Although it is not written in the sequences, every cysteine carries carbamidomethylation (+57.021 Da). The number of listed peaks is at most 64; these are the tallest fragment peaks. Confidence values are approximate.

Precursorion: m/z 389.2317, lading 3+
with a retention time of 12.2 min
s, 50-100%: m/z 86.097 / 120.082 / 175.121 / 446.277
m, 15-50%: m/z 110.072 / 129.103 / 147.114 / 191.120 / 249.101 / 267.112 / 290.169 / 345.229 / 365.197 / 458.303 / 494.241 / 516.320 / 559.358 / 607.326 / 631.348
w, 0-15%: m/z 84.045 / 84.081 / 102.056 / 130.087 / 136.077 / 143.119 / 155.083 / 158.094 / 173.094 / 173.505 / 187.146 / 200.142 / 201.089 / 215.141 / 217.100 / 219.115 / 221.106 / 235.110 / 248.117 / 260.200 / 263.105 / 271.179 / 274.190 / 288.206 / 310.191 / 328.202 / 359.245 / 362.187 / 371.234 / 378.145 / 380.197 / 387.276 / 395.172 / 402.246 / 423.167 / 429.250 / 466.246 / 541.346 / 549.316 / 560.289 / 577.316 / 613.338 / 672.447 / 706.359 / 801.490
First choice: VQHEIITGLR
Est. probability: 99%
Molecular formula: C51H88N16O15; Explained intensity: 54%; Bonds covered: 7 of 9; Taxon: Saccharomyces cerevisiae; Observed mass: 1164.673 Da
Peak assignments: 84.045 E-H2O immonium, 86.097 L/I immonium, 102.056 E immonium, 110.072 H immonium, 158.094 y1-NH3, 175.121 y1, 187.146 internal IT-CO, 200.142 a2, 215.141 internal IT, 249.101 internal HE-H2O, 267.112 internal HE, 271.179 y2-NH3, 288.206 y2, 328.202 y3-NH3, 345.229 y3, 362.187 internal HEI-H2O, 365.197 b3, 380.197 internal HEI, 395.172 internal QHE, 429.250 y4-NH3, 446.277 y4, 466.246 a4, 494.241 b4, 541.346 y5-H2O, 559.358 y5, 607.326 b5, 672.447 y6, 801.490 y7

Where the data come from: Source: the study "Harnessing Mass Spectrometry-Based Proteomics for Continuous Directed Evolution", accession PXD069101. The sample comes from Saccharomyces cerevisiae. Sample details: method: nano C18 LC, Orbitrap Fusion DDA, label-free. The sample was digested using trypsin. Fragmentation | HCD.